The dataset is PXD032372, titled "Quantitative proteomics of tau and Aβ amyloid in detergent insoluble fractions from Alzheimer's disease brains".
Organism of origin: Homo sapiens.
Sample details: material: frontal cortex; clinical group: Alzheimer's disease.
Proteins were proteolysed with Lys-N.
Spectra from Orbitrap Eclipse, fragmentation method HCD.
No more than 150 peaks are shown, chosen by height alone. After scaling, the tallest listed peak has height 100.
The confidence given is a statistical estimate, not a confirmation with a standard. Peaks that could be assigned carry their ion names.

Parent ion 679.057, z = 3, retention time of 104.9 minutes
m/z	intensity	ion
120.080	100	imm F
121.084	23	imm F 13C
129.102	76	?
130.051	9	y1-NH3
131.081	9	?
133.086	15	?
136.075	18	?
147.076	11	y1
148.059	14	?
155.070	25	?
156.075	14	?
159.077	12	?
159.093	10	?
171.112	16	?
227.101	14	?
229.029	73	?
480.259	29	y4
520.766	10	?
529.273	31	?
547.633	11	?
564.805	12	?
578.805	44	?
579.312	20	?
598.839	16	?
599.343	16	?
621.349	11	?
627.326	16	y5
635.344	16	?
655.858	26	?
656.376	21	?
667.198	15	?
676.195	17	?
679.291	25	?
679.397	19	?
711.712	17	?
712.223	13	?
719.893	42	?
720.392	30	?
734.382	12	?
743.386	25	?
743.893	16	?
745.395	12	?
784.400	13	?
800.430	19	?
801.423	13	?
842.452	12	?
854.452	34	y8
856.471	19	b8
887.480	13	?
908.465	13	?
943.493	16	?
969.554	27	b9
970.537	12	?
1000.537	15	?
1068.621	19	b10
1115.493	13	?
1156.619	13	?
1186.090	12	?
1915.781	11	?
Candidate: KVLTLEGDLVLGGLFPVHQ - 0.90
Modified residues: none
Molecular formula: C95H155N23O26
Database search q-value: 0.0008
Protein match: Metabotropic glutamate receptor 2 (GRM2, Q14416)
Location: 24-42
Species: Homo sapiens
Neutral mass: 2034.149 Da